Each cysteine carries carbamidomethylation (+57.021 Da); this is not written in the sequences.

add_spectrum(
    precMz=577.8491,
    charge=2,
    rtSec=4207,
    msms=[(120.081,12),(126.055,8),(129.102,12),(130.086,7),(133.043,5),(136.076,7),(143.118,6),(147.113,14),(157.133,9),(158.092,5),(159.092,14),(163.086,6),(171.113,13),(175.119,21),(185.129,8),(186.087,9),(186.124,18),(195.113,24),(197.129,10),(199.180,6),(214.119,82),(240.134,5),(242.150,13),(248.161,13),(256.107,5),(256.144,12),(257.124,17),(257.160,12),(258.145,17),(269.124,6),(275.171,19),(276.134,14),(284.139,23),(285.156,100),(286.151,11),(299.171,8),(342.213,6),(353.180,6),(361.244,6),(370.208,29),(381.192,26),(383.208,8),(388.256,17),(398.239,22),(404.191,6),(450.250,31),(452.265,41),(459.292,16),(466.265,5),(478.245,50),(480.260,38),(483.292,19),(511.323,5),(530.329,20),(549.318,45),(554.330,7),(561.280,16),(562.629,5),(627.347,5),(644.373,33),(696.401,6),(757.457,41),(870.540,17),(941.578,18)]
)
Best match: [+43.0058]-AVALINAAIQK
Estimated probability: 99%
Mods: carbamylation on the N-terminus
Formula: C51H91N15O15
Monoisotopic mass: 1153.6819 Da
Share of listed intensity explained: 54%
Backbone bonds with an ion: 9 of 10
Species: Homo sapiens
Measured neutral mass: 1153.684 Da
Order not fixed by the main ion series: A1-V2
Matched peaks: 129.102 -> y(1)-18; 130.086 -> y(1)-17; 143.118 -> int(VA-28); 147.113 -> y(1); 157.133 -> int(AL-28); 158.092 -> int(NA-28); 171.113 -> int(VA); 185.129 -> int(AL); 186.087 -> int(NA); 186.124 -> a(2); 214.119 -> b(2); 242.150 -> int(IQ); 257.124 -> int(NAA); 257.160 -> a(3); 258.145 -> y(2)-17; 275.171 -> y(2); 285.156 -> b(3); 299.171 -> int(INA); 370.208 -> int(INAA); 388.256 -> y(3); 398.239 -> b(4); 459.292 -> y(4); 511.323 -> b(5); 530.329 -> y(5); 627.347 -> y(6)-17; 644.373 -> y(6); 696.401 -> b(7); 757.457 -> y(7); 870.540 -> y(8); 941.578 -> y(9)

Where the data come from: Species: Homo sapiens. Sample details: clinical group: histologically normal; time: adult; material: CD4+ T cells; extract: basic reversed-phase peptide fractionation; method: basic reversed-phase fractionation, LTQ Orbitrap Elite; fraction: 02. Fragmentation used: HCD.